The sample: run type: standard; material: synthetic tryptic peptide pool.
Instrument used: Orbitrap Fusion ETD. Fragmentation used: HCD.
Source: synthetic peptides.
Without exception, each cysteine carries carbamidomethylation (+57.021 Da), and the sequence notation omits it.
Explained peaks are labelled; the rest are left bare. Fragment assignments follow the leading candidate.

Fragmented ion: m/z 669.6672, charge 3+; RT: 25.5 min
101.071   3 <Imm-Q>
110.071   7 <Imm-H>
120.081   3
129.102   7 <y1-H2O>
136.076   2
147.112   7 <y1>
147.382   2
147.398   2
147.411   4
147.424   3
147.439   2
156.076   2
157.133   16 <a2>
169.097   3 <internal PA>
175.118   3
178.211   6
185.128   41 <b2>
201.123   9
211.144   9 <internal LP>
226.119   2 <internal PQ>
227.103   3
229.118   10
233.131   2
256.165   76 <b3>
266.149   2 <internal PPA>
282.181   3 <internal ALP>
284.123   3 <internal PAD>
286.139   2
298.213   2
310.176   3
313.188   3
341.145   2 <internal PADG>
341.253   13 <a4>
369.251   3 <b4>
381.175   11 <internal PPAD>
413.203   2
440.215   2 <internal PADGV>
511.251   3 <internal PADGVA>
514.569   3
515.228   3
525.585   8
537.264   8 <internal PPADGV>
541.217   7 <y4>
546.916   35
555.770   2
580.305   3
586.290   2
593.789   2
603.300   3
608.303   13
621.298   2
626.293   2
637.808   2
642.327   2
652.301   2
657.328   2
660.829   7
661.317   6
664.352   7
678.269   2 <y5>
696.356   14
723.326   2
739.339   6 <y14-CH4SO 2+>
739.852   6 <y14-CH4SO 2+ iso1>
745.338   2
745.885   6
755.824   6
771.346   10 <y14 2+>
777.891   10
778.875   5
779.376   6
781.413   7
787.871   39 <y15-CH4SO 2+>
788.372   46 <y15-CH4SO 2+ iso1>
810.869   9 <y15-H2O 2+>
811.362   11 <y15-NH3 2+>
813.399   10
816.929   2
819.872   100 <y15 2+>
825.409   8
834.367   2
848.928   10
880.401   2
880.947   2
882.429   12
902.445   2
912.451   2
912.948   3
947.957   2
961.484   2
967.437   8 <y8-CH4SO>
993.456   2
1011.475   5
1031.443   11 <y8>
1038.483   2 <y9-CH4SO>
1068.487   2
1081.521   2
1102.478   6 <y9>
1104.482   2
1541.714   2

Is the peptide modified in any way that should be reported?
Yes, it has oxidation on M18.

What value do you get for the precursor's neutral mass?
By the relation M = (m/z − 1.00728) × 3, M is 2005.980 Da.

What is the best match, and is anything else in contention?
IAALPPADGVAPQQHSCM[+15.9949]K 0.99